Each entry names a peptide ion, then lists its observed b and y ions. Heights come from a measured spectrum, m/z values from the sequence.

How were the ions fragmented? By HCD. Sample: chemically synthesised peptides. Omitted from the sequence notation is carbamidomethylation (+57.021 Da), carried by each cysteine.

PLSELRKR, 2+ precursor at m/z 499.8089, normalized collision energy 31
<175.12, 999> y1
<211.14, 180> b2
<286.70, 139> y4^2+
<298.18, 69> b3
<303.21, 97> y2
<351.22, 14> y5^2+
<394.74, 180> y6^2+
<427.22, 69> b4
<451.28, 166> y7^2+
<459.32, 28> y3
<572.40, 111> y4
<696.40, 69> b6
<701.44, 28> y5
<788.47, 180> y6
<824.50, 389> b7
<901.56, 55> y7

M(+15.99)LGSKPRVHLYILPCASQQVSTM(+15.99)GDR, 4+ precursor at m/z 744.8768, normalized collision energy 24
<175.12, 91> y1
<347.17, 91> y3
<494.20, 91> y4
<508.96, 45> b13^3+
<594.66, 91> b15^3+
<595.25, 136> y5
<647.35, 136> b17^3+
<649.86, 91> b11^2+
<682.28, 954> y6
<690.03, 91> b18^3+
<706.40, 272> b12^2+
<726.81, 91> y13^2+
<732.72, 454> b19^3+
<762.94, 999> b13^2+
<765.74, 182> b20^3+
<781.35, 545> y7
<783.36, 91> y14^2+
<891.48, 182> b15^2+
<909.41, 409> y8
<927.00, 272> b16^2+
<970.52, 182> b17^2+
<1034.55, 136> b18^2+
<1037.47, 91> y9
<1098.57, 45> b19^2+
<1124.50, 45> y10

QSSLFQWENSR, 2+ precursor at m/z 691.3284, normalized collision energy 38
<175.12, 230> y1
<216.10, 310> b2
<262.15, 140> y2
<303.13, 130> b3
<376.19, 430> y3
<416.21, 20> b4
<505.24, 420> y4
<563.28, 20> b5
<691.32, 999> y5
<819.37, 649> y6
<966.44, 839> y7
<1079.53, 190> y8
<1166.56, 400> y9
<1253.59, 140> y10

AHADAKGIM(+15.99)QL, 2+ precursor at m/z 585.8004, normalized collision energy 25
<132.10, 10> y1
<209.10, 999> b2
<260.16, 110> y2
<280.14, 240> b3
<395.17, 90> b4
<407.20, 110> y3
<456.22, 50> b9^2+
<466.20, 70> b5
<520.25, 330> b10^2+
<550.28, 440> y10^2+
<577.30, 480> y5
<594.30, 60> b6
<651.32, 20> b7
<705.40, 60> y6
<764.40, 110> b8
<776.43, 140> y7
<891.46, 230> y8
<911.44, 200> b9
<962.50, 949> y9

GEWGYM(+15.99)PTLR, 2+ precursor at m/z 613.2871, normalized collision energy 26
<175.12, 50> y1
<187.07, 100> b2
<288.20, 20> y2
<373.15, 60> b3
<398.70, 30> y6^2+
<430.17, 100> b4
<486.30, 420> y4
<520.26, 999> y8^2+
<593.24, 50> b5
<633.34, 270> y5
<740.27, 60> b6
<796.40, 250> y6
<853.42, 719> y7
<1039.50, 190> y8

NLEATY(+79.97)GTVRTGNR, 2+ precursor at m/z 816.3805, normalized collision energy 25
<175.12, 260> y1
<228.13, 390> b2
<289.16, 50> y2
<346.18, 150> y3
<357.18, 300> b3
<428.21, 190> b4
<430.74, 160> y8^2+
<447.23, 440> y4
<529.26, 60> b5
<552.25, 80> y9^2+
<602.78, 180> y10^2+
<603.33, 240> y5
<638.30, 999> y11^2+
<702.40, 100> y6
<702.82, 819> y12^2+
<759.36, 300> y13^2+
<772.29, 70> b6
<803.45, 70> y7
<860.47, 330> y8
<1029.43, 50> b9
<1185.53, 220> b10
<1204.55, 220> y10
<1275.58, 210> y11
<1286.58, 50> b11
<1404.63, 120> y12
<1457.64, 80> b13

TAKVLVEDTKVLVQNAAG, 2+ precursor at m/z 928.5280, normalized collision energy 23
<301.19, 120> b3
<332.16, 150> y4
<400.26, 400> b4
<460.22, 330> y5
<513.34, 340> b5
<559.28, 210> y6
<612.41, 450> b6
<672.37, 180> y7
<741.45, 130> b7
<762.95, 190> b14^2+
<819.97, 290> b15^2+
<842.49, 200> y16^2+
<855.49, 999> b16^2+
<856.48, 230> b8
<891.01, 839> b17^2+
<1000.58, 230> y10
<1085.62, 130> b10
<1115.61, 110> y11
<1184.69, 230> b11
<1244.65, 350> y12
<1297.77, 320> b12
<1343.72, 230> y13
<1396.84, 450> b13
<1456.80, 240> y14
<1524.90, 150> b14
<1555.87, 120> y15

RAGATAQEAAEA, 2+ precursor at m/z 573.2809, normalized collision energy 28
<219.10, 676> y2
<228.15, 59> b2
<290.13, 323> y3
<328.68, 147> b7^2+
<356.20, 59> b4
<361.17, 118> y4
<393.20, 705> b8^2+
<428.72, 999> b9^2+
<457.25, 118> b5
<464.24, 382> b10^2+
<490.21, 88> y5
<528.29, 264> b6
<528.76, 88> b11^2+
<656.35, 411> b7
<785.39, 529> b8
<856.43, 470> b9
<927.46, 558> b10

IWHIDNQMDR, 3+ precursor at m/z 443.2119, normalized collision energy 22
<175.12, 130> y1
<211.10, 40> y3^2+
<275.13, 90> y4^2+
<290.15, 410> y2
<300.17, 20> b2
<332.15, 20> y5^2+
<333.17, 170> b5^2+
<390.20, 260> b6^2+
<421.19, 999> y3
<437.23, 290> b3
<446.20, 70> y7^2+
<454.22, 220> b7^2+
<514.73, 180> y8^2+
<549.24, 170> y4
<550.31, 20> b4
<607.77, 899> y9^2+
<663.29, 80> y5
<665.34, 120> b5
<778.31, 70> y6
<779.38, 140> b6
<891.40, 90> y7
<907.44, 110> b7

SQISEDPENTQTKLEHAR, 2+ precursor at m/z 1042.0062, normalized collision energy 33
<175.12, 90> y1
<216.10, 999> b2
<246.16, 100> y2
<329.18, 200> b3
<383.21, 210> y3
<416.21, 100> b4
<512.26, 210> y4
<599.32, 80> y10^2+
<625.34, 210> y5
<660.28, 40> b6
<712.37, 979> y12^2+
<753.44, 120> y6
<769.88, 50> y13^2+
<854.48, 120> y7
<877.92, 190> y15^2+
<934.46, 120> y16^2+
<982.54, 110> y8
<1083.59, 140> y9
<1197.63, 110> y10
<1423.73, 539> y12
<1538.76, 40> y13

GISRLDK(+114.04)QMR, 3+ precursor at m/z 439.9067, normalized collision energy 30
<171.11, 30> b2
<175.12, 40> y1
<306.16, 40> y2
<414.25, 10> b4
<434.22, 40> y3
<530.79, 30> y7^2+
<574.30, 999> y8^2+
<630.85, 30> y9^2+
<642.36, 30> b6
<676.36, 40> y4
<791.38, 10> y5
<904.47, 10> y6